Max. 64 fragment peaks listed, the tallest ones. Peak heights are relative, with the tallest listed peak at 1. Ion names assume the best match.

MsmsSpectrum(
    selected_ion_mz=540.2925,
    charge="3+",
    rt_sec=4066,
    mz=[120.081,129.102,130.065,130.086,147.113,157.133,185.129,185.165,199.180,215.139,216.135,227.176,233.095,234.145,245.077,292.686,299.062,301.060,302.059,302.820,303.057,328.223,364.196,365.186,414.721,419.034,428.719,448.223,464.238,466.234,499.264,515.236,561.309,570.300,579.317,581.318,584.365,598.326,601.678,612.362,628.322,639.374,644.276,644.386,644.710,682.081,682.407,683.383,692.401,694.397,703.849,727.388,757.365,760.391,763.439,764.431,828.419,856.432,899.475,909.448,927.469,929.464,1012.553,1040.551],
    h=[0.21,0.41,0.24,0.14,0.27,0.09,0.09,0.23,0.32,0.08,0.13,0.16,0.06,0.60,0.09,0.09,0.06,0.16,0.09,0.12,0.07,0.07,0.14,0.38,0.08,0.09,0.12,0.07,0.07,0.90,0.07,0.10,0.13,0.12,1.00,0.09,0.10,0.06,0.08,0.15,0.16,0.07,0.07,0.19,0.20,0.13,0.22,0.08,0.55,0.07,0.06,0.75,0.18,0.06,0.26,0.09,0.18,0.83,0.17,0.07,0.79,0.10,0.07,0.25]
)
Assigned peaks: 147.113 is y1; 234.145 is y2; 365.186 is y3; 466.234 is y4; 579.317 is y5; 692.401 is y6; 763.439 is y7; 612.362 is b5; 727.388 is b6; 364.196 is b6++; 856.432 is b7; 428.719 is b7++; 927.469 is b8; 464.238 is b8++; 1040.551 is b9; 129.102 is y1-H2O; 130.086 is y1-NH3; 216.135 is y2-H2O; 448.223 is y4-H2O; 561.309 is y5-H2O; 185.165 is a2; 584.365 is a5; 899.475 is a8; 1012.553 is a9; 157.133 is int AL-CO; 185.129 is int AL; 199.180 is int LL-CO; 215.139 is int LT; 227.176 is int LL; 233.095 is int TM; 245.077 is int DE; 328.223 is int LLT; 515.236 is int RGWD
Likeliest peptide: VIRGWDEALLTMSK
How sure: confident, 99%
Alternatives: none found
Mods: none
Chemical formula: C72H119N19O21S
Precursor mass error: +0.5 ppm
Bonds covered: 9 of 13
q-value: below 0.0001
From protein: Peptidyl-prolyl cis-trans isomerase FKBP3 (Fkbp3, Q62446)
Position in protein: 171-184
Taxon: Mus musculus
Observed mass: 1617.856 Da
Residues the ladder does not order: V1-W5

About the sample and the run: Sample from Mus musculus. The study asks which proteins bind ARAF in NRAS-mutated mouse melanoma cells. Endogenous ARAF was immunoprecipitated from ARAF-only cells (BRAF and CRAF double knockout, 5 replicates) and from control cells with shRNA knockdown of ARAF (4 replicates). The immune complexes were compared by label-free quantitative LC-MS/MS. Conditions of this sample: strain: NRAS-mutated mouse melanoma cells; material: cultured melanoma cells; medium: HAM F-12 with 10% fetal bovine serum; extract: anti-ARAF immunoprecipitation, on-bead tryptic digest. Proteolytic enzyme: trypsin. These are HCD spectra acquired on Q Exactive HF-X.